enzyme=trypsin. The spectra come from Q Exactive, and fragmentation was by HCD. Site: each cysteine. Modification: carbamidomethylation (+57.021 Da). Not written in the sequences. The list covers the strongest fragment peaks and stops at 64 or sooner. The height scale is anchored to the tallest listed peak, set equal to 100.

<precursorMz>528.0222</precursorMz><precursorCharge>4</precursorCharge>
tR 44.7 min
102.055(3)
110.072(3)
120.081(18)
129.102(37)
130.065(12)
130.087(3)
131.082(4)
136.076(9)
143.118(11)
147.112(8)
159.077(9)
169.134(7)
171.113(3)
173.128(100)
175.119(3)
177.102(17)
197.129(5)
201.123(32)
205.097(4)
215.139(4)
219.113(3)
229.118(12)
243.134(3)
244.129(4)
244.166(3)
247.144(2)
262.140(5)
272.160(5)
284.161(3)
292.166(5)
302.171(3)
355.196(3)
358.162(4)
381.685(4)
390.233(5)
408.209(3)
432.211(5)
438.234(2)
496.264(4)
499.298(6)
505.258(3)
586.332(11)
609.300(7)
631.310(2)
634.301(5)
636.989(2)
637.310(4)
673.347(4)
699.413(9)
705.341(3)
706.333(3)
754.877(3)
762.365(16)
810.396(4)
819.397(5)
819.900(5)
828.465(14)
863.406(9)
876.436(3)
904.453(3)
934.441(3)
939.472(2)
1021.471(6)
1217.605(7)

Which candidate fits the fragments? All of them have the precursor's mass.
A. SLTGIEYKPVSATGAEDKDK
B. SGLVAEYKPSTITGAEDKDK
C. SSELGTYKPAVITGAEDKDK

Answer: A
b and y ions matched in the spectrum: 21 for A, 11 for B and 10 for C.

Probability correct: 99%
Peak identities: a2 (173.128), y1-H2O (129.102), b2 (201.123), y7 (762.365), GI-CO internal (143.118), immonium Y (136.076), y8 (863.406), TG internal (159.077), y1 (147.112), PV-CO internal (169.134), y12^2 (609.300), y12 (1217.605), y10 (1021.471), y15^2+i (819.900), LTG internal (272.160), y5 (634.301), y8^2 (432.211), y15^2 (819.397), y3 (390.233), YK internal (292.166), PV internal (197.129), y2 (262.140), LT internal (215.139), y13^2 (673.347), y15-H2O^2 (810.396), y7^2 (381.685), y2-H2O (244.129), TG-CO internal (131.082), y14^2 (754.877), y9 (934.441), immonium E (102.055), y1-NH3 (130.087), y4 (505.258), PVSA internal (355.196), y6 (705.341), b3-H2O (284.161), y17^2 (904.453), GI internal (171.113), IE internal (243.134), b3 (302.171), y18^3 (636.989), b8-NH3^2 (438.234)